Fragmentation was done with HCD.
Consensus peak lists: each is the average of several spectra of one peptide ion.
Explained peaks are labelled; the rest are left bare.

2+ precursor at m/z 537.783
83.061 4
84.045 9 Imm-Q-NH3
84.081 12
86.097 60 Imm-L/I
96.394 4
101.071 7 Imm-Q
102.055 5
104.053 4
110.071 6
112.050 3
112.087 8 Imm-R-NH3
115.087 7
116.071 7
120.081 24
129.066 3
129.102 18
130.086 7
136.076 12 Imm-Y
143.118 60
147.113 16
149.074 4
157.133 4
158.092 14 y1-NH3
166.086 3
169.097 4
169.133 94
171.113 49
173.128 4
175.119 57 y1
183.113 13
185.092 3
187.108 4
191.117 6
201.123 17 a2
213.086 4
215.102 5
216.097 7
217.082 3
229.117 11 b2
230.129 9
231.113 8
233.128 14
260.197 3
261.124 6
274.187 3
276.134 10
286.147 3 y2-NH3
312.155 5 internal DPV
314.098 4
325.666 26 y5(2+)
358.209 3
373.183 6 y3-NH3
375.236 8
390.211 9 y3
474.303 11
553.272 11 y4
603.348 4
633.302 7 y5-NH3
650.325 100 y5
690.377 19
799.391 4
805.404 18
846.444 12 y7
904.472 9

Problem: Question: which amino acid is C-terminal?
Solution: Arginine (R).

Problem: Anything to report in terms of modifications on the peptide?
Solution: No reportable modification.

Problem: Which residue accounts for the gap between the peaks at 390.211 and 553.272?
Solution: The gap amounts to 163.061; the matching residue is tyrosine (Y) at residue mass 163.063.

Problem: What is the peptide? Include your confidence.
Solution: LDPVPYSQR
Probability correct: 99%
Competing matches: none in contention

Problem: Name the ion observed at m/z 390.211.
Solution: Peak at m/z 390.211, assigned y3: the last 3 residues (SQR), charge 1+.

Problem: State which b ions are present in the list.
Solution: b2.